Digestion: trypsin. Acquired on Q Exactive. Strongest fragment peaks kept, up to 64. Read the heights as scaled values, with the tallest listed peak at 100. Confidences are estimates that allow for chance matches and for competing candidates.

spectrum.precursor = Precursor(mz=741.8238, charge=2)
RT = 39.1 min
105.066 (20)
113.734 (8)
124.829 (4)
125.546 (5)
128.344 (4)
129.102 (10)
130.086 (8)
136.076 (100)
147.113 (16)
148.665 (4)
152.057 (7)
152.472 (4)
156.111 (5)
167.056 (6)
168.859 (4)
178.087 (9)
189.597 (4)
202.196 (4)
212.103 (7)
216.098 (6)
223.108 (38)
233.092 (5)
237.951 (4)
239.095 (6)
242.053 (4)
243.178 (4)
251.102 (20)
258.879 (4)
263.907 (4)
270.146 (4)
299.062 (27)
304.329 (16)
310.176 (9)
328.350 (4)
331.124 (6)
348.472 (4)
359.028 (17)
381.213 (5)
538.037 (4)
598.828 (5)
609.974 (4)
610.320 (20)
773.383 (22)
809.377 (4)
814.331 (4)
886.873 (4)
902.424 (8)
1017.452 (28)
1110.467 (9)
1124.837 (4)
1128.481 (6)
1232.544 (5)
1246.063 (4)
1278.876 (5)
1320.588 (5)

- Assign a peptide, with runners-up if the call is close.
  YSSQDEYGTAAYK - almost certain, 99%

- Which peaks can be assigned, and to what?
  129.10 = y1-H2O, 130.09 = y1-NH3, 136.08 = imm Y, 147.11 = y1, 216.10 = SQ internal, 223.11 = a2, 233.09 = b2-H2O, 251.10 = b2, 310.18 = y2, 331.12 = SQD internal, 381.21 = y3, 610.32 = y6, 773.38 = y7, 902.42 = y8, 1017.45 = y9, 1128.48 = y10-NH3, 1232.54 = y11

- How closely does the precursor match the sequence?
  Compared with the calculated m/z (741.8228), the error amounts to +1.3 ppm.

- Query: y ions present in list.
  y1, y2, y3, y6, y7, y8, y9 and y11.

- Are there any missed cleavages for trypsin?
  No missed cleavages.

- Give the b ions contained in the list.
  b2.